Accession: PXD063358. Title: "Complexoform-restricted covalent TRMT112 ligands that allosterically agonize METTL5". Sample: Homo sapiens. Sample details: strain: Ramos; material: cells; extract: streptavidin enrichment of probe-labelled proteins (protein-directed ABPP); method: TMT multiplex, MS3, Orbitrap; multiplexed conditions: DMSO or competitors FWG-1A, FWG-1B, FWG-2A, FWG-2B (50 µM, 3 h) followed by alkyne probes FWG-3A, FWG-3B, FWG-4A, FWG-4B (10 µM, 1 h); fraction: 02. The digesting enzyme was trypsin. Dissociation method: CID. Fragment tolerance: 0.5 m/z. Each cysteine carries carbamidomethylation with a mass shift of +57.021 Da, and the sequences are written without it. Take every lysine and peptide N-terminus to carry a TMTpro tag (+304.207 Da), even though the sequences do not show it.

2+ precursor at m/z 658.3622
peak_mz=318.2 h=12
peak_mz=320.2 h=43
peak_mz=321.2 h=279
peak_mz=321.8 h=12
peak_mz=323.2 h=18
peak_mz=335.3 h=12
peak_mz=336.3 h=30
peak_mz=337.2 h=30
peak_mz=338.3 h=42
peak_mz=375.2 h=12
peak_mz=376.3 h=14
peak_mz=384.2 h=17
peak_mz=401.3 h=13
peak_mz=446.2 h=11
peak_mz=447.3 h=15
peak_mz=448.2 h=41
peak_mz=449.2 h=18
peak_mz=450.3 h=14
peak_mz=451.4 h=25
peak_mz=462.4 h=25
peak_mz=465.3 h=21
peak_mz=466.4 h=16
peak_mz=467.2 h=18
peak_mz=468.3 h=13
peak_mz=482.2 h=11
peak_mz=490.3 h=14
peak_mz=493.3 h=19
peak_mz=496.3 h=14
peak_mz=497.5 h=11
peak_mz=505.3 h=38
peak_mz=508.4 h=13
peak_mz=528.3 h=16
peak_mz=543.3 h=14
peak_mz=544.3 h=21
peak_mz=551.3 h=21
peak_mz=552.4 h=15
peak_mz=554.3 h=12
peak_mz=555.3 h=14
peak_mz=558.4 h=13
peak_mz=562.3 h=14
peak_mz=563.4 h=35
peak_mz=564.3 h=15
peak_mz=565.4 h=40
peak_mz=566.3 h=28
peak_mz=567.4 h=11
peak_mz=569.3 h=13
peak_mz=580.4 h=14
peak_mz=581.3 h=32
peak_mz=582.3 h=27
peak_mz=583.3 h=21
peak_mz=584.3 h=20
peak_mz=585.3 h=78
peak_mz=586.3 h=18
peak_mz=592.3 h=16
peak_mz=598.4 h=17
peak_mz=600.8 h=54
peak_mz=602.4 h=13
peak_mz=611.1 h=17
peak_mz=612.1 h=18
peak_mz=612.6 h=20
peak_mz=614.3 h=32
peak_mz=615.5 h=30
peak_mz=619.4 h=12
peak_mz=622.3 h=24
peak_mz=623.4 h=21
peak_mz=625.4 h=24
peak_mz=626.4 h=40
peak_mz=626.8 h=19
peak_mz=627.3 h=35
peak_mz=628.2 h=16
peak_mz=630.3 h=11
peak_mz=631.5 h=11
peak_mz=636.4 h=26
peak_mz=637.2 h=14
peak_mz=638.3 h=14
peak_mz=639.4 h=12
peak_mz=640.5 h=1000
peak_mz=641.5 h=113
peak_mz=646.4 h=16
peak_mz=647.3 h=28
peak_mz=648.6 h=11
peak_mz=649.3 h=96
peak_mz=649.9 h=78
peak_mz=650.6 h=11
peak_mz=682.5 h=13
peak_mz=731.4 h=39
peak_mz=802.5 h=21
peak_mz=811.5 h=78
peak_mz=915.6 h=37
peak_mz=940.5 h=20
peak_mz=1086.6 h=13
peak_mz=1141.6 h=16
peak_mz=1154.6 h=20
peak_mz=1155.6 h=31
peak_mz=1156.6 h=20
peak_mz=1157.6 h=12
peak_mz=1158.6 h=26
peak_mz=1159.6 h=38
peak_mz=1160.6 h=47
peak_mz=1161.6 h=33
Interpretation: AEPEAIPER (confidence 90%)
Modified residues: only the fixed ones
Elemental formula: C51[13C]7H95N13[15N]2O19
Error: -0.4 ppm
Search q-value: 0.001
Organism: Homo sapiens
Observed mass: 1314.710 Da
Order not fixed by the main ion series: A1-E2, P3-E4, P7-R9
Matched peaks: parent-H2O++ 649.3, y5 585.3, y7 811.5, b4 731.4, b2 505.3, b6 915.6, b5 802.5, y5 isotope 586.3